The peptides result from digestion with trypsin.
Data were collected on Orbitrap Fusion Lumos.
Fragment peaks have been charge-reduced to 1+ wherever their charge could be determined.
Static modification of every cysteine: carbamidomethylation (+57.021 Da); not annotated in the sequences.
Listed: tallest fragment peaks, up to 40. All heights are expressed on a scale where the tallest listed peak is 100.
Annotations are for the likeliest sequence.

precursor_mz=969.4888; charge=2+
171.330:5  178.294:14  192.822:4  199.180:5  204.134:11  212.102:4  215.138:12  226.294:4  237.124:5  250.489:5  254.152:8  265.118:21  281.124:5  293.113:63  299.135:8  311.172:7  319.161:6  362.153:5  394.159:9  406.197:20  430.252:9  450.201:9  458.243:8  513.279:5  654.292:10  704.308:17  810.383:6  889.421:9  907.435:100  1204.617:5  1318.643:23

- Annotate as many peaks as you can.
  204.134 [y2 +GK] | 319.161 [y3 +D] | 450.201 [y4 +M] | 654.292 [y6 +GF] | 810.383 [y7 +K(fo)] | 907.435 [y8 +P] | 1318.643 [y12] | 293.113 [b2 +YE] | 406.197 [b3 +I] | 889.421 [y8-H2O] | 265.118 [a2] | 212.102 [PN internal] | 215.138 [LT internal] | 254.152 [PK(fo) internal] | 281.124 [PNS-H2O internal] | 299.135 [PNS internal] | 311.172 [PK(fo)G internal] | 458.243 [PK(fo)GF internal] | 704.308 [PK(fo)GFMD internal]

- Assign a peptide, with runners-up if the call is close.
  YEILTPNSIPK(fo)GFMDGK [0.90]

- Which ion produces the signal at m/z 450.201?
  The identity of the m/z 450.201 peak is y4: the last 4 residues (MDGK), charge 1+.

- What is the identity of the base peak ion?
  The ion y8 gives the peak at m/z 907.435; it corresponds to the last 8 residues (PKGFMDGK), charge 1+.

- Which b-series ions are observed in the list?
  b2 and b3.

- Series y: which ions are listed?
  y2, y3, y4, y6, y7, y8 and y12.